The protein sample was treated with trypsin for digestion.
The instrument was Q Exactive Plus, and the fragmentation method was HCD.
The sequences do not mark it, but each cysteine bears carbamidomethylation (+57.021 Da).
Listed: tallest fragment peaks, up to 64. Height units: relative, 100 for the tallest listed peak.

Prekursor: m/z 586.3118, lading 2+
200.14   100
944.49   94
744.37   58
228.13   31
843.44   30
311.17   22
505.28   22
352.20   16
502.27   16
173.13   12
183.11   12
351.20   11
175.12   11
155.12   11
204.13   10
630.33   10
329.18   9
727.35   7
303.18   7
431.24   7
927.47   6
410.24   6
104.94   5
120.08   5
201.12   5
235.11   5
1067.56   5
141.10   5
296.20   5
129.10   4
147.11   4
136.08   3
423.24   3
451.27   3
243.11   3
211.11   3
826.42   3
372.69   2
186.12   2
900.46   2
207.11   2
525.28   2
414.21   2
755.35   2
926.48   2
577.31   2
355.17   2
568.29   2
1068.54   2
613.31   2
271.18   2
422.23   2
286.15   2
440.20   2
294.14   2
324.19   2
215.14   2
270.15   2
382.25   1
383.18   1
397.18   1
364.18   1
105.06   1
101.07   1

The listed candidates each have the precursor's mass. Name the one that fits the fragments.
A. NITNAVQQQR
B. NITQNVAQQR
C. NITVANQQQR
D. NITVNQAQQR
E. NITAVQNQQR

D, namely NITVNQAQQR.

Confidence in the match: 99%
Matched peaks: 200.14 (a_2), 944.49 (y_8), 744.37 (y_6), 228.13 (b_2), 843.44 (y_7), 311.17 (b_3-H2O), 502.27 (y_4), 173.13 (int(TV-CO)), 183.11 (int(TV-H2O)), 175.12 (y_1), 630.33 (y_5), 329.18 (b_3), 727.35 (y_6-NH3), 303.18 (y_2), 431.24 (y_3), 927.47 (y_8-NH3), 410.24 (b_4-H2O), 201.12 (int(TV)), 243.11 (int(NQ)), 211.11 (b_2-NH3), 826.42 (y_7-NH3), 372.69 (y_6^2+), 414.21 (y_3-NH3), 926.48 (y_8-H2O), 577.31 (precursor-H2O^2+), 613.31 (y_5-NH3), 286.15 (y_2-NH3), 215.14 (int(IT)), 364.18 (y_6-NH3^2+), 101.07 (immonium Q)